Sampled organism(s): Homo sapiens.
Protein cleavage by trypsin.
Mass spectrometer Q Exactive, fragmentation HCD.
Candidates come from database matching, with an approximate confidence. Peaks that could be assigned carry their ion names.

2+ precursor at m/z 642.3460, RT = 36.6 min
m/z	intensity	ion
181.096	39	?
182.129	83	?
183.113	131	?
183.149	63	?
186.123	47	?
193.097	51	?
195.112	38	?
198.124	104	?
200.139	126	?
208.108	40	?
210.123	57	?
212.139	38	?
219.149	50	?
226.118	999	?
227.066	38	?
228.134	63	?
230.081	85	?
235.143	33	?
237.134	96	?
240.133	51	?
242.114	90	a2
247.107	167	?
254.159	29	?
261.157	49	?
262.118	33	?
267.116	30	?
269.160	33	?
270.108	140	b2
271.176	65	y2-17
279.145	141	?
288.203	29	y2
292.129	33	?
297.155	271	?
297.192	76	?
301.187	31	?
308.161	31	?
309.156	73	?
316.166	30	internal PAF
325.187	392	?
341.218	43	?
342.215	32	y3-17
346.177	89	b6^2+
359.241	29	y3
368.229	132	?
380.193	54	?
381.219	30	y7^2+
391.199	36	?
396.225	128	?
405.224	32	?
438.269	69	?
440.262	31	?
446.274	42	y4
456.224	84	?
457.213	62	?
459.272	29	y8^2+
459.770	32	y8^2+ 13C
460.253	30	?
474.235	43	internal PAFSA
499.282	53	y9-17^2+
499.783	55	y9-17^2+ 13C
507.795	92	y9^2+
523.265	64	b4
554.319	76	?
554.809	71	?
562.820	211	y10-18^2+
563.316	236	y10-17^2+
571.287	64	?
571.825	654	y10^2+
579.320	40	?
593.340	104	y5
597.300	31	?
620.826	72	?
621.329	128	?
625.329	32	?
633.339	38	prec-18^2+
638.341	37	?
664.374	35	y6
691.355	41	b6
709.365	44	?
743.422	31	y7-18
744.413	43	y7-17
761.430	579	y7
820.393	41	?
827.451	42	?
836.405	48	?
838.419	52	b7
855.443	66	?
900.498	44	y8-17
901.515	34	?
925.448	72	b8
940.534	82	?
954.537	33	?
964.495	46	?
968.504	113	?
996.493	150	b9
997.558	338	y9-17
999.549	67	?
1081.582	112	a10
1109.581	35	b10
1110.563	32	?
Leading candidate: [+26.0157]-DQPRPAFSAIR - highly likely
Matched intensity: 40%
Organism: Homo sapiens